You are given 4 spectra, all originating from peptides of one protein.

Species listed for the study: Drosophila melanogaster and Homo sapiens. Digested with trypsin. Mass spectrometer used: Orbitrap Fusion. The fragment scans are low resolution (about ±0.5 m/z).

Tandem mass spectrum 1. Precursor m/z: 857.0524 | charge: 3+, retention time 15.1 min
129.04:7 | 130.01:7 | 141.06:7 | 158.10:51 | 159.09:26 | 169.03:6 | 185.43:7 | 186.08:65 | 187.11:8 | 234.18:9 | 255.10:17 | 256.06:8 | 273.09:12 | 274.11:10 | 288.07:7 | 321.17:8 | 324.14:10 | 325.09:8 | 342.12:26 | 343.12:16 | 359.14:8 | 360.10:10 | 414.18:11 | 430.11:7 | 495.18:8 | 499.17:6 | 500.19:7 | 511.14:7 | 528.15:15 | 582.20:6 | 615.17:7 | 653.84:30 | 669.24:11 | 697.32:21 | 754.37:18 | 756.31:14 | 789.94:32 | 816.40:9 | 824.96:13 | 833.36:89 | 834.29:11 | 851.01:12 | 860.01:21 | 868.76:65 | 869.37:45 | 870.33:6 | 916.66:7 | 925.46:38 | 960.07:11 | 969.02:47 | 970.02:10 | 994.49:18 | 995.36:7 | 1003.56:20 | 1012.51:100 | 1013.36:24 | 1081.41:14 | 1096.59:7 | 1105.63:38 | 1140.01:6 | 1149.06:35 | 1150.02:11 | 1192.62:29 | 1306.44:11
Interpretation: NASSWSSLASANSPQSHTSSSSSSSK
Estimated confidence: firm, 99%
Ions assigned: y(1)-H2O (129.04) | a(2) (158.10) | b(2)-NH3 (169.03) | b(2) (186.08) | y(2) (234.18) | b(3)-H2O (255.10) | b(3) (273.09) | y(3) (321.17) | b(4)-H2O (342.12) | b(4) (360.10) | y(5) (495.18) | b(5)-H2O (528.15) | y(6) (582.20) | b(6)-H2O (615.17) | y(13) 2+ (653.84) | y(7) (669.24) | y(14) 2+ (697.32) | y(15) 2+ (754.37) | y(8) (756.31) | y(16) 2+ (789.94) | b(8)-NH3 (816.40) | b(8) or y(17) 2+ (833.36) | prec-H2O 3+ (851.01) | y(18)-H2O 2+ (860.01) | y(18) 2+ (868.76) | y(19)-H2O 2+ (916.66) | y(19) 2+ (925.46) | y(20)-H2O 2+ (960.07) | y(20) 2+ (969.02) | y(10) or b(20) 2+ (994.49) | y(21)-H2O 2+ (1003.56) | y(21) 2+ (1012.51) | y(11) (1081.41) | y(22)-H2O 2+ (1096.59) | y(22) 2+ (1105.63) | y(23)-H2O 2+ (1140.01) | y(23) 2+ (1149.06) | y(24) 2+ (1192.62) | y(13) (1306.44)

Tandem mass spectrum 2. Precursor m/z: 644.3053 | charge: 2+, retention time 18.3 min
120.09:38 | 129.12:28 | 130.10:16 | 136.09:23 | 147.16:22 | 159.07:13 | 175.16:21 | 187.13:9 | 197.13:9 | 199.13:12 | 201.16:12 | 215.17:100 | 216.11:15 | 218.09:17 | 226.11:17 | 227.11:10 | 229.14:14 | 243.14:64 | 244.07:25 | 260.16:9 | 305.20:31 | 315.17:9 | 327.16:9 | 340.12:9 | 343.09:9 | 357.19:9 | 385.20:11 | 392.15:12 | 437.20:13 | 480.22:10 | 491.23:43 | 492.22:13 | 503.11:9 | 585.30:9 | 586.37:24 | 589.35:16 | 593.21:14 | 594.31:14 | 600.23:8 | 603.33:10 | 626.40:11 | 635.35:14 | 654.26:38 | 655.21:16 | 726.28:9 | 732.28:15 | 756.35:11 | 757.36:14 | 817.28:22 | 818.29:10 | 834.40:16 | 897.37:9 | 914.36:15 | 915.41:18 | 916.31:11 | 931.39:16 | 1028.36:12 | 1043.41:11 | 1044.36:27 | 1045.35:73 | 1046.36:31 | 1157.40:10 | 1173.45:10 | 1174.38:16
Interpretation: LENNYYWSAK
Estimated confidence: firm, 99%
Ions assigned: y(1)-H2O (129.12) | imm Y (136.09) | y(1) (147.16) | imm W (159.07) | y(2)-NH3 (201.16) | a(2) (215.17) | y(2) (218.09) | b(2) (243.14) | y(3) (305.20) | b(3)-NH3 (340.12) | b(3) (357.19) | y(4) (491.23) | y(4) 13C (492.22) | prec-H2O 2+ (635.35) | y(5) (654.26) | y(5) 13C (655.21) | y(6) (817.28) | y(6) 13C (818.29) | y(7)-NH3 (914.36) | y(7) (931.39) | y(8)-NH3 (1028.36) | y(8) (1045.35) | y(8) 13C (1046.36) | y(9)-NH3 (1157.40) | y(9) (1174.38)

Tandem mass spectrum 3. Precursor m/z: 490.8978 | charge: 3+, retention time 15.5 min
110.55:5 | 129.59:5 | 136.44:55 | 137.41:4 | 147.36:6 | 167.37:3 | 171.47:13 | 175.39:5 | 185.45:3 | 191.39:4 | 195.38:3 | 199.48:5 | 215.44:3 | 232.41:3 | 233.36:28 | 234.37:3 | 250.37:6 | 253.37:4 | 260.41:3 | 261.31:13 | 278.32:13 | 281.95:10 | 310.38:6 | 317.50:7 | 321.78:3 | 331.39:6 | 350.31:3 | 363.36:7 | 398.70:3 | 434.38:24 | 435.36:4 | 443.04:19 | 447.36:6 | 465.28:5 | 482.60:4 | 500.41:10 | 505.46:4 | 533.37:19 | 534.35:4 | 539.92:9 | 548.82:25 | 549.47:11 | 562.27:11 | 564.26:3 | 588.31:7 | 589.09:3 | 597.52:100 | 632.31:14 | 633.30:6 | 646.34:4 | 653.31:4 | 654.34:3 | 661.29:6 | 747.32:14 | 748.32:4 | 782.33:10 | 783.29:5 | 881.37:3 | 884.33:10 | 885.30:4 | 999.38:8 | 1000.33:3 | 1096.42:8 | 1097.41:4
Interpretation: YNPPDHDVVAMGR
Estimated confidence: firm, 99%
Ions assigned: imm Y (136.44) | b(2) (278.32) | y(4) or y(8)-NH3 2+ (434.38) | y(8) 2+ (443.04) | y(9) 2+ (500.41) | y(5) (533.37) | y(5) 13C (534.35) | y(10)-H2O 2+ (539.92) | y(10) 2+ (548.82) | y(11) 2+ (597.52) | y(6) (632.31) | y(6) 13C (633.30) | y(7) (747.32) | y(7) 13C (748.32) | y(8) (884.33) | y(8) 13C (885.30) | y(9) (999.38) | y(9) 13C (1000.33) | y(10) (1096.42) | y(10) 13C (1097.41)

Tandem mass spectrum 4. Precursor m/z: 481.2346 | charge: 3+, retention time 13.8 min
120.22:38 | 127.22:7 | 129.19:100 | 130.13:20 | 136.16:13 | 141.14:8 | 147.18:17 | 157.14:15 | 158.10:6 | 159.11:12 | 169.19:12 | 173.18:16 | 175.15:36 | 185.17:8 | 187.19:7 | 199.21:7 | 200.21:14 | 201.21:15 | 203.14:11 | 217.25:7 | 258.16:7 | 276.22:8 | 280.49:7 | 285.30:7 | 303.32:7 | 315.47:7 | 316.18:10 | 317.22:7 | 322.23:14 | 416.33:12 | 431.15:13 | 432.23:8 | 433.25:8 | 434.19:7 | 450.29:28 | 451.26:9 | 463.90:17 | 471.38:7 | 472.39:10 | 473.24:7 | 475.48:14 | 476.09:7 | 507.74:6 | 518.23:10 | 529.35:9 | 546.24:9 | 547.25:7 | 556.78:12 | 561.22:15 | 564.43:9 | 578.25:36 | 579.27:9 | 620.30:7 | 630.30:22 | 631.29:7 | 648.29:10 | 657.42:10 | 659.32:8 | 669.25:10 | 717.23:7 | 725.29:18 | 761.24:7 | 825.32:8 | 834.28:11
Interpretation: AKPAM(ox)DSFQQFR
Estimated confidence: firm, 99%
Ions assigned: imm F (120.22) | y(1)-H2O (157.14) | y(1) (175.15) | b(2) (200.21) | b(5) 2+ (258.16) | y(2) (322.23) | y(3) (450.29) | y(3) 13C (451.26) | prec-H2O 3+ (475.48) | b(10) 2+ or y(4)-NH3 (561.22) | y(9)-H2O 2+ (564.43) | y(4) (578.25) | y(4) 13C (579.27) | b(6) (630.30) | b(6) 13C (631.29) | b(7) (717.23) | y(5) (725.29)

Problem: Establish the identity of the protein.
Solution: Homeotic protein female sterile (fs(1)h, P13709, Drosophila melanogaster).